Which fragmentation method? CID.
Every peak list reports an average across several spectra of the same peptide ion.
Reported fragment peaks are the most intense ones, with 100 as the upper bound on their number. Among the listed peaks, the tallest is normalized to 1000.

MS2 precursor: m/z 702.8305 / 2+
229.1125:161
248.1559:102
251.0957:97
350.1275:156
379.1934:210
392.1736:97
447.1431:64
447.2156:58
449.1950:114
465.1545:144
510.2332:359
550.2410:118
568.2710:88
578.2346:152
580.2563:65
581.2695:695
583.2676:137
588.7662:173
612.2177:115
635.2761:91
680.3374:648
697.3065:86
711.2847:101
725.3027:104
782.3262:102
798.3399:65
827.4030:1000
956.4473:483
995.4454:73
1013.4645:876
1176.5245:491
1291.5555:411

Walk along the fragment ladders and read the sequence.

Precursor m/z 702.8305, charge 2+, neutral mass 1403.646 Da.

Reading the y ions from the C-terminus, with water plus a proton (19.018) as the start:
y2 248.1559: +229.1381 = a gap consistent with K + T
y3 379.1934: +131.0375 = M
y4 510.2332: +131.0398 = M
y5 581.2695: +71.0363 = A
y6 680.3374: +99.0679 = V
y7 827.4030: +147.0656 = F
y8 956.4473: +129.0443 = E
y9 1013.4645: +57.0172 = G
y10 1176.5245: +163.0600 = Y
y11 1291.5555: +115.0310 = D
From the last y ion to the intact peptide (MH+): 113.10 = L/I

Start at 1.007 (a proton) and follow the b series from the N-terminus:
b2 229.1125: +228.1052 = a gap consistent with D + L/I, or E + V, or M + P, or N + N
b3 392.1736: +163.0611 = Y
b4 449.1950: +57.0214 = G
b5 578.2346: +129.0396 = E
b6 725.3027: +147.0681 = F

Together the steps give LDYGEFVAMM(229.1381 Da), with each open stretch written as its mass. I and L are not distinguished.

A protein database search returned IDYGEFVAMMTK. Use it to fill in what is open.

229.1381 Da is TK, whose residues add up to 229.143.
The whole peptide comes to 1403.647 Da, against 1403.646 measured.

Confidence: 0.99
Ions assigned:
- b2, 229.1125
- y2, 248.1559
- internal YGE, 350.1275
- y3, 379.1934
- b3, 392.1736
- internal EFVA, 447.2156
- b4, 449.1950
- internal DYGE, 465.1545
- y4, 510.2332
- a5, 550.2410
- b5, 578.2346
- y10-17^2, 580.2563
- y5, 581.2695
- y10^2, 588.7662
- y6, 680.3374
- a6, 697.3065
- b6, 725.3027
- y7, 827.4030
- y8, 956.4473
- y9-18, 995.4454
- y9, 1013.4645
- y10, 1176.5245
- y11, 1291.5555